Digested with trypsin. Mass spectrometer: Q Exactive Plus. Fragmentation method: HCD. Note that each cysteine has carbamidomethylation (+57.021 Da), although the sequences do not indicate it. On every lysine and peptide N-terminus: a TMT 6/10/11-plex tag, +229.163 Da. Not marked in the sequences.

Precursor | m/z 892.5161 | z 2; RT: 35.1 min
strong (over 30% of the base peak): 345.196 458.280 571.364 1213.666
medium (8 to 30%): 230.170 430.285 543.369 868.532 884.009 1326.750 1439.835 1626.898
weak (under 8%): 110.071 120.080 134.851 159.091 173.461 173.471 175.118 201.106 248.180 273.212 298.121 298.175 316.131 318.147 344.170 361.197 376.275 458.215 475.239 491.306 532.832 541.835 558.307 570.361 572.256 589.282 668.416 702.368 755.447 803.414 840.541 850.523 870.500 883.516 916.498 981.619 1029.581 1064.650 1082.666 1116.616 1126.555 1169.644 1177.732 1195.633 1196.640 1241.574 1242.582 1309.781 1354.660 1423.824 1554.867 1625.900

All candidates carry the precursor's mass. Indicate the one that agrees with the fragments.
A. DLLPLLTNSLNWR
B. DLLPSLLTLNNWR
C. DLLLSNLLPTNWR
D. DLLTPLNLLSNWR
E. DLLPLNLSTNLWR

Answer: B
Count of matched b and y ions: 13 for A, 22 for B, 11 for C, 11 for D and 11 for E.

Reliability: 99%
Marked peaks:
1213.666 y10
571.364 b3
458.280 b2
345.196 b1
1326.750 y11
430.285 a2
543.369 a3
1439.835 y12
230.170 tag ion
884.009 parent-NH3(2+)
868.532 b6
175.118 y1
883.516 parent-H2O(2+)
916.498 y7
1116.616 y9
803.414 y6
981.619 b7
755.447 b5
1196.640 y10-NH3
1082.666 b8
1029.581 y8
361.197 y2
572.256 y4-NH3
702.368 y5
589.282 y4
344.170 y2-NH3
458.215 y3-NH3
1064.650 b8-H2O
668.416 b4
159.091 Imm-W
850.523 b6-H2O
840.541 a6
1309.781 b10
1177.732 b9-H2O
1423.824 b11
298.175 internal LPS
475.239 y3